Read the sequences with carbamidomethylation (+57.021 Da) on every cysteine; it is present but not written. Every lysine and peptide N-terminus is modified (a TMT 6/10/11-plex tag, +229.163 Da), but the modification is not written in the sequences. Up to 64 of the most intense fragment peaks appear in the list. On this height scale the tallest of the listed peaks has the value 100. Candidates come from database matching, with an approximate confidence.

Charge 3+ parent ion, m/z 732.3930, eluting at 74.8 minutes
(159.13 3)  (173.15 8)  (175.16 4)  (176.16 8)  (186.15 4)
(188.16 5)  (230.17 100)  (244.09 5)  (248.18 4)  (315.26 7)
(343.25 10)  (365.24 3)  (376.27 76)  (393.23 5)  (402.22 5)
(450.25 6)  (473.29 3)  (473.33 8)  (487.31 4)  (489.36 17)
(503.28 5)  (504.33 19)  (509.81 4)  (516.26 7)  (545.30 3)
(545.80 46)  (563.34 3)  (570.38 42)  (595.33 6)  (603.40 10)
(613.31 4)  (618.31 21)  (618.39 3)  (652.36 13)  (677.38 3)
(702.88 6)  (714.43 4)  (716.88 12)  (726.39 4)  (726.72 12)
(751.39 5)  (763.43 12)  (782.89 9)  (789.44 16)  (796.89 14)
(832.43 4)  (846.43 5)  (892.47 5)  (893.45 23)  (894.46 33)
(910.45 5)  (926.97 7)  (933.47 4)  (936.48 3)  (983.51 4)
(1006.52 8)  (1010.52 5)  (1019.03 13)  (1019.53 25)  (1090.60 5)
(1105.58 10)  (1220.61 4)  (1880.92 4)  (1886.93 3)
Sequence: LCDKDVNECVQK (high)
PTMs: only the fixed ones; Calculated mass: 2194.1695 Da; Mass error: -5.6 ppm; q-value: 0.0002; Species: Mus musculus; Residues whose order the peaks leave open: none
Fragment assignments:
m/z 230.17: tag ion
m/z 376.27: y1
m/z 545.80: b5++
m/z 618.31: b3
m/z 504.33: y2
m/z 789.44: y9++
m/z 796.89: b9++
m/z 652.36: b7++
m/z 726.72: parent-NH3+++
m/z 763.43: y4
m/z 716.88: b8++
m/z 343.25: b1
m/z 1105.58: y7
m/z 603.40: y3
m/z 1006.52: y6
m/z 315.26: a1
m/z 926.97: y11++
m/z 595.33: b6++
m/z 892.47: y5
m/z 503.28: b2
m/z 1090.60: b5
m/z 910.45: b11++
m/z 846.43: b10++
m/z 244.09: internal NE
m/z 726.39: parent-H2O+++
m/z 487.31: y2-NH3
m/z 1220.61: y8
m/z 473.29: internal DK
Another precursor seems to contribute: YGINTDPPK, charge 2, m/z 731.92; its peaks: b2 450.25, y2 473.33, b3 563.34, y3 570.38, b4 677.38, b6 893.45

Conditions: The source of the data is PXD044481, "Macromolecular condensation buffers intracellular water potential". The sample was sourced from Mus musculus. Recorded for this sample: material: primary lung fibroblasts; tmt channels: control, hypoosmotic, hyperosmotic, low temperature, high temperature (duplicates) mixed in one run. For digestion, trypsin was used. Fragment spectra were generated by HCD and measured on Q Exactive.